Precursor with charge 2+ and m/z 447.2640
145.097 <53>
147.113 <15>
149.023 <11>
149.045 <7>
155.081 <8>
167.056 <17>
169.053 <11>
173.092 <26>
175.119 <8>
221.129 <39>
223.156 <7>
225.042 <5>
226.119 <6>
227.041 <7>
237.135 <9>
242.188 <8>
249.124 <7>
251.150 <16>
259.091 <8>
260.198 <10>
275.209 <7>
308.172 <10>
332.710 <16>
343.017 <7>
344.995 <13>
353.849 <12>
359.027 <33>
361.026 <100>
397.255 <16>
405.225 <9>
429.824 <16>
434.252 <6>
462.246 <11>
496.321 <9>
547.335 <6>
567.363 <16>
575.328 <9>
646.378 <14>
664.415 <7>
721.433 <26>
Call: TAGPAVHLK
How sure: 0.99
Elemental formula: C40H68N12O11
Calculated monoisotopic mass: 892.5131 Da
Precursor mass error: +0.4 ppm
Bonds covered: 7 of 8
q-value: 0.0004
Protein: Mediator of RNA polymerase II transcription subunit 16 (MED16, Q9Y2X0)
Species: Homo sapiens
Observed mass: 892.513 Da
Order not shown by the fragments: T1-A2
What each peak is:
a2: 145.097
y1: 147.113
b2-H2O: 155.081
b2: 173.092
AGP internal: 226.119
y2-H2O: 242.188
y2: 260.198
AVH internal: 308.172
y6++: 332.710
y3: 397.255
PAVH internal: 405.225
y4: 496.321
y5: 567.363
y6: 664.415
y7: 721.433

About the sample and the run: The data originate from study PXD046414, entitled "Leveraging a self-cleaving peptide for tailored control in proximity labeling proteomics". Sample organism: Homo sapiens. The sample: material: cells; extract: streptavidin pull-down of biotinylated proteins. The enzyme used for digestion was trypsin. Instrument of acquisition: Q Exactive HF. Charge deconvolution was applied to those fragments whose charge was readable.